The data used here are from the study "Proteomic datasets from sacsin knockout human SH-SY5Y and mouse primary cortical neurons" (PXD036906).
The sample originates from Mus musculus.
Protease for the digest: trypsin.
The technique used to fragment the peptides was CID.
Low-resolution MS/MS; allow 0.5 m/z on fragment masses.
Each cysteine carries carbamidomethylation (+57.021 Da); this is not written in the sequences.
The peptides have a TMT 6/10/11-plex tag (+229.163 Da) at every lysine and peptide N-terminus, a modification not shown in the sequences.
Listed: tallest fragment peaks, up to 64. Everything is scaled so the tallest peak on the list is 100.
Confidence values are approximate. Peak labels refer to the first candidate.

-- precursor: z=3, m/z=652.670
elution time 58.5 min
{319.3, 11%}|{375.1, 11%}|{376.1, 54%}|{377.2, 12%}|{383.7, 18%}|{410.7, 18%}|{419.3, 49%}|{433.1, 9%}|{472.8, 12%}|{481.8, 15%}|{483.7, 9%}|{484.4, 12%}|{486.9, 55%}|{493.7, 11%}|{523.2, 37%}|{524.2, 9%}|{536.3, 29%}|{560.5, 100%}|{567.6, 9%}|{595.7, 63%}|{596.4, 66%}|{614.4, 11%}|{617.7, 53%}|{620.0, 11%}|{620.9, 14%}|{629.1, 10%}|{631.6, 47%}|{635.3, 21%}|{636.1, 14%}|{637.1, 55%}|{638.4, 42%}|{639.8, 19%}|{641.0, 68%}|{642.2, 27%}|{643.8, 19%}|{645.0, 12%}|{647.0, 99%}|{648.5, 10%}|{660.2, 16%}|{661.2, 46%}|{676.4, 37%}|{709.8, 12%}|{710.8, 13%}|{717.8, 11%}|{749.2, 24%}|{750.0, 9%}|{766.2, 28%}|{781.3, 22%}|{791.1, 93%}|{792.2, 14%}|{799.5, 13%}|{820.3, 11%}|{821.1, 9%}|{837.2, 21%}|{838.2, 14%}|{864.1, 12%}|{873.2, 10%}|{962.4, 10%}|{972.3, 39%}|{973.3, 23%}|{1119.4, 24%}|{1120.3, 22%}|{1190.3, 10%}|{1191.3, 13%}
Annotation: 376.1 (y1), 377.2 (y1 iso1), 383.7 (y4++), 419.3 (y5++), 486.9 (b7++), 523.2 (y2), 524.2 (y2 iso1), 560.5 (b8++), 595.7 (b9++), 637.1 (y3), 648.5 (y9++), 660.2 (b10++), 661.2 (b4), 749.2 (y4-NH3), 750.0 (y4-NH3 iso1), 766.2 (y4), 791.1 (b12++), 820.3 (y5-NH3), 837.2 (y5), 838.2 (y5 iso1), 972.3 (b7), 973.3 (b7 iso1), 1119.4 (b8)
Best match: TCVAPDVFAENM(ox)K (confidence 99%)
Modifications: oxidation on M12 | Chemical formula: C79[13C]8H140N18[15N]2O26S2 | Backbone bonds with an ion: 7 of 12 | Protein's organism: Mus musculus